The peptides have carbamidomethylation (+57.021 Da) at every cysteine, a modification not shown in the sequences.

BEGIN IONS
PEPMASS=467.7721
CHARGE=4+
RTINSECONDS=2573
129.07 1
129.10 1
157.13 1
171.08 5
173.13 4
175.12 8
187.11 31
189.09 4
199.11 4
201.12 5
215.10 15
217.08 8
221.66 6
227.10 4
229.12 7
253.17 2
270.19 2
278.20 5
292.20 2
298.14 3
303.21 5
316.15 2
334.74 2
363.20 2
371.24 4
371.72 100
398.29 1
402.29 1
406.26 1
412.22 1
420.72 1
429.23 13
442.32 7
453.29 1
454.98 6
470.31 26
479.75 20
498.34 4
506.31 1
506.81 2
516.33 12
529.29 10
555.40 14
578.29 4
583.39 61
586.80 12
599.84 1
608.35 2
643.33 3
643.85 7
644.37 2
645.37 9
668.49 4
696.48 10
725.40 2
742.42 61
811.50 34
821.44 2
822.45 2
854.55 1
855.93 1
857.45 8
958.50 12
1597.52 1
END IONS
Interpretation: LRTVLLDVTDPENVKR
Reliability: 99%
Monoisotopic mass: 1867.0527 Da
Error: +3.5 ppm
Explained intensity: 90%
Protein: Dehydrogenase/reductase SDR family member 9 (DHRS9, Q9BPW9)
Protein's organism: Homo sapiens
Precursor neutral mass: 1867.059 Da
Identified fragments: 173.13 is TV-28 internal; 175.12 is y1; 187.11 is DV-28 internal; 189.09 is TD-28 internal; 199.11 is PE-28 internal; 201.12 is TV internal; 215.10 is DV internal; 217.08 is TD internal; 227.10 is PE internal; 229.12 is LD internal; 253.17 is b2-17; 270.19 is b2; 292.20 is b5(2+); 298.14 is DVT-18 internal; 303.21 is y2; 316.15 is DVT internal; 363.20 is y6-17(2+); 371.24 is b3; 371.72 is y6(2+); 402.29 is y3; 406.26 is b7(2+); 429.23 is y7(2+); 442.32 is a4; 453.29 is b4-17; 470.31 is b4; 479.75 is y8(2+); 506.31 is b9(2+); 516.33 is y4; 529.29 is y9(2+); 555.40 is a5; 578.29 is y10-17(2+); 583.39 is b5; 586.80 is y10(2+); 645.37 is y5; 668.49 is a6; 696.48 is b6; 725.40 is y6-17; 742.42 is y6; 811.50 is b7; 857.45 is y7; 958.50 is y8

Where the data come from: Taxonomy: Homo sapiens. Peptides were produced with trypsin as the protease. The fragmentation method was HCD.